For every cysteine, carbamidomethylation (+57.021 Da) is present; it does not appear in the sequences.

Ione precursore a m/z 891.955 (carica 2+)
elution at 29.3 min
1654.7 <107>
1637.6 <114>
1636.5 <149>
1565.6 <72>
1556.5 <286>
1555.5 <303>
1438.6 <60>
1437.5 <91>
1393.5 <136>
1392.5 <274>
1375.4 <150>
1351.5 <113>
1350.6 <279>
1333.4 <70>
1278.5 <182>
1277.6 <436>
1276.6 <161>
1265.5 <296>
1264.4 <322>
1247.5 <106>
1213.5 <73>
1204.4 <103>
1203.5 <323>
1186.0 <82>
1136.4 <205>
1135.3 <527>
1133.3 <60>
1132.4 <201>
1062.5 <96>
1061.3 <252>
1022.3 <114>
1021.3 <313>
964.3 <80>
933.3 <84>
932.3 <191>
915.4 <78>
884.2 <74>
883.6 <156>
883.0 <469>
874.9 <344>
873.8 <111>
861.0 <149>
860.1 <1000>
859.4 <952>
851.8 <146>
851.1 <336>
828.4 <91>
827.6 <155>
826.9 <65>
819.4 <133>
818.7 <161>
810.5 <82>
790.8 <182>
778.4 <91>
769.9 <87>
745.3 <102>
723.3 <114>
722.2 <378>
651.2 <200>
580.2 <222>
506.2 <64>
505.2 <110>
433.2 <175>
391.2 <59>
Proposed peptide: KVYQENGLEAAFSQAK 0.99
Modifications: none
Chemical formula: C79H123N21O26
Theoretical neutral mass: 1781.8948 Da
Share of listed intensity explained: 62%
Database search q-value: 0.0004
Protein: Biotin carboxylase (C8U37_10971, A0A2T5IKF4)
Position in protein: 170-185
Organism: Trichococcus patagoniensis
Order not fixed by the main ion series: none
Matched peaks:
ion	m/z
y4+	433.2
y5+	580.2
y6+	651.2
y7+	722.2
y8+	851.1
y9+	964.3
y10+	1021.3
y11+	1135.3
y12+	1264.4
y13+	1392.5
y14+	1555.5
y14++	778.4
y15+	1654.7
b3+	391.2
b8+	932.3
b9+	1061.3
b10+	1132.4
b11+	1203.5
b12+	1350.6
b13+	1437.5
b14+	1565.6
b15+	1636.5
y12-NH3+	1247.5
y13-NH3+	1375.4
b6-NH3+	745.3
b8-NH3+	915.4
b12-NH3+	1333.4
b15++ or y15-H2O++	818.7
prec-H2O++	883.0
y7+ 13C	723.3
b8+ 13C	933.3
y10+ 13C	1022.3
b9+ 13C	1062.5
b10+ 13C	1133.3
y11+ 13C	1136.4
b11+ 13C	1204.4
y12+ 13C	1265.5
b12+ 13C	1351.5
y13+ 13C	1393.5
b13+ 13C	1438.6
y14+ 13C	1556.5
b15+ 13C	1637.6

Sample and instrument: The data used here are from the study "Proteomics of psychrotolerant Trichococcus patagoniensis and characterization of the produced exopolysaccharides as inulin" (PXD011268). Material from Trichococcus patagoniensis was analysed. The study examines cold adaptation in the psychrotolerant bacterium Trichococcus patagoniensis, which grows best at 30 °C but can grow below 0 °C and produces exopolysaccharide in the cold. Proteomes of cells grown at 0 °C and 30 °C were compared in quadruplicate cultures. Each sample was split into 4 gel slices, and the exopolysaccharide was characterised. Sample conditions: strain: DSM 18806T; material: cells; treatment: growth at 30 °C; extract: French press lysate, in-gel tryptic digest; fraction: gel slice b. The proteins had been digested by trypsin. Fragmentation by CID; spectra measured on LTQ Orbitrap. Low-resolution MS/MS; allow 0.5 m/z on fragment masses.